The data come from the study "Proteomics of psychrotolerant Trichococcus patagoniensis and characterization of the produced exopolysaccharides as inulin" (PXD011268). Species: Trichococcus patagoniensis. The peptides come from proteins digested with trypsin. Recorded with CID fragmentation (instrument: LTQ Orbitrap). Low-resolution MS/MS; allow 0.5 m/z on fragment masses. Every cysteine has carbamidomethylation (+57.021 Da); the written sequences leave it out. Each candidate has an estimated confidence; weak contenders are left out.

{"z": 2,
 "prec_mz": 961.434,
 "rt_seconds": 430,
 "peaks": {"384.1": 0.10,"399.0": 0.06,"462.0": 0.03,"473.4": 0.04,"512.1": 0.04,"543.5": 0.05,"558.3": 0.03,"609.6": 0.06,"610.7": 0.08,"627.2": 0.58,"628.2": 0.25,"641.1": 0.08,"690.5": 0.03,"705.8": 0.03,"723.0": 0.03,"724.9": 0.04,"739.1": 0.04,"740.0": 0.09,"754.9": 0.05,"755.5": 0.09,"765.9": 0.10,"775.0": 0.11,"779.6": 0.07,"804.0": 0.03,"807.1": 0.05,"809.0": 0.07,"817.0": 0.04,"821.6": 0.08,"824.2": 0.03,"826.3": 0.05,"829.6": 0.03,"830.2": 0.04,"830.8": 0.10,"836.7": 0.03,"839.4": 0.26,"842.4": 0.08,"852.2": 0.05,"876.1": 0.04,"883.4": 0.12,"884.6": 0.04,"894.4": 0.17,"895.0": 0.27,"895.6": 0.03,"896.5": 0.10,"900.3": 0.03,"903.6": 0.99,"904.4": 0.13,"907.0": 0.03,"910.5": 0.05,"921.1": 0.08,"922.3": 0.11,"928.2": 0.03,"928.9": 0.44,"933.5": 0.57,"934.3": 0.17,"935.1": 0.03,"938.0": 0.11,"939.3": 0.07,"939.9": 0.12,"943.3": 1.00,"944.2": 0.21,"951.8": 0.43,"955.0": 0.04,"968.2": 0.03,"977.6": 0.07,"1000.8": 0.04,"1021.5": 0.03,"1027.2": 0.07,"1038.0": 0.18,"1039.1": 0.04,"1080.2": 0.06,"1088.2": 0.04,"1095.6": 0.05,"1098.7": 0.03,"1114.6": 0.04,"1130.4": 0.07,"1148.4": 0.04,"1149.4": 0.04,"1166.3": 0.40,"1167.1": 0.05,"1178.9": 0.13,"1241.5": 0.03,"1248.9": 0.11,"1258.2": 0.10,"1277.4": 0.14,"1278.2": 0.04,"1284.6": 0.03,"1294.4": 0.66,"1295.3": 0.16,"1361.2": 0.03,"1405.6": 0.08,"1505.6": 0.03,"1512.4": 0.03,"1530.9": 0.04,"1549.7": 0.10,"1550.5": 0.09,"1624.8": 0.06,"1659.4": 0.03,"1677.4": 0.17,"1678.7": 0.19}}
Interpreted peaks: y5-H2O = 512.1, y6 = 627.2, y6 13C = 628.2, y7 = 755.5, y8 = 826.3, y9 = 883.4, y9 13C = 884.6, b7 = 895.0, y12 = 1114.6, b12-H2O = 1277.4, b16 = 1678.7
Match: EECKTCSGSGAKPGTQPK [90%]
Molecular formula: C76H128N24O30S2; Calculated mass: 1920.8670 Da; Share of listed intensity explained: 15%; Protein's organism: Trichococcus patagoniensis; Neutral mass: 1920.853 Da; Cleavage: one end was not made by the enzyme; Residues whose order the peaks leave open: E1-C6, G8-S9, P13-Q16, P17-K18